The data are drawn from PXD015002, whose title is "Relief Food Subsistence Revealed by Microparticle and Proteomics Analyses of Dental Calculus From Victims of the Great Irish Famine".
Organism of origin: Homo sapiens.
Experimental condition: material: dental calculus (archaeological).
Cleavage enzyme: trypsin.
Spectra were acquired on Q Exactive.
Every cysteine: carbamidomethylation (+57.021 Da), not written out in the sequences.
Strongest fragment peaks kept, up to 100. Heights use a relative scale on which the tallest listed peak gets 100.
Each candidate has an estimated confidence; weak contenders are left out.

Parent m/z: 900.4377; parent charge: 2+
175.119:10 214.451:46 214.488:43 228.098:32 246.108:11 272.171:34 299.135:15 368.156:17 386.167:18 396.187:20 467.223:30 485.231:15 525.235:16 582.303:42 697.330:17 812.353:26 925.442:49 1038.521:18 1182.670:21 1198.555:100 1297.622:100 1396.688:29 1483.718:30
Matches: {"SGTASVVCLLN[Deamidated]N[Deamidated]FYPR": 0.99}
Calculated mass: 1798.8560 Da | Intensity explained: 74% | Cleavages seen: 12 of 15 | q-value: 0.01 | Measured neutral mass: 1798.861 Da | Order taken from the database: S1-T3, F13-Y14
Matched peaks: 1297.62 (y10), 1198.56 (y9), 925.44 (y7), 582.30 (y4), 272.17 (y2), 228.10 (b3-H2O), 1483.72 (y12), 1396.69 (y11), 812.35 (y6), 1038.52 (y8), 386.17 (b5-H2O), 697.33 (y5), 485.23 (b6-H2O), 299.14 (b4-H2O), 246.11 (b3), 175.12 (y1)